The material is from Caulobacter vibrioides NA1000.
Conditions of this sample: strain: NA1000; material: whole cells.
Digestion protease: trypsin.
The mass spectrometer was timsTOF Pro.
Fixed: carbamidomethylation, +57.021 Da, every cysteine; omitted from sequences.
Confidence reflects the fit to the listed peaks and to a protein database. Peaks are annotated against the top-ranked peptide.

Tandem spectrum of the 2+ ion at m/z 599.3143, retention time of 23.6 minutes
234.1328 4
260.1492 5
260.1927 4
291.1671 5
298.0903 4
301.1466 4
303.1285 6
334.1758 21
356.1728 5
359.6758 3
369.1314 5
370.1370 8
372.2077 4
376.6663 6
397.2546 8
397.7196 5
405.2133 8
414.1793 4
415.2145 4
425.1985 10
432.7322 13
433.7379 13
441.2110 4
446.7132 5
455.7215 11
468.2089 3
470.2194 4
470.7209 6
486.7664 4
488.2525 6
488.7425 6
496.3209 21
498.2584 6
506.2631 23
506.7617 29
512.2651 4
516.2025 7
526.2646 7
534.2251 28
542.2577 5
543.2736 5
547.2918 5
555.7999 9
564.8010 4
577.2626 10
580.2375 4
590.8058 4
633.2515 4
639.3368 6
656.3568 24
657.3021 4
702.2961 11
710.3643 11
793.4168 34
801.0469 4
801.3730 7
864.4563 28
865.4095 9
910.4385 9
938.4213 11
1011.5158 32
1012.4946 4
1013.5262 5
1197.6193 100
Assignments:
- y2, 260.19
- b3, 334.18
- int(FAH), 356.17
- int(AHC), 369.13
- y3, 397.25
- b4, 405.21
- y7^2, 432.73
- y4, 496.32
- y8^2, 506.26
- y8^2 M+1, 506.76
- int(FAHC), 516.20
- b9^2, 526.26
- int(HCVH), 534.23
- y9-NH3^2, 547.29
- y9^2, 555.80
- precursor-NH3^2, 590.81
- y5-NH3, 639.34
- y5, 656.36
- b6, 702.30
- y6, 793.42
- b7, 801.37
- y7, 864.46
- a8, 910.44
- b8, 938.42
- y8, 1011.52
- precursor, 1197.62
Top hit: SVFAHCVHLK (99%)
Calculated monoisotopic mass: 1196.6124 Da
Matched intensity: 69%
Organism: Caulobacter vibrioides
Order not shown by the fragments: none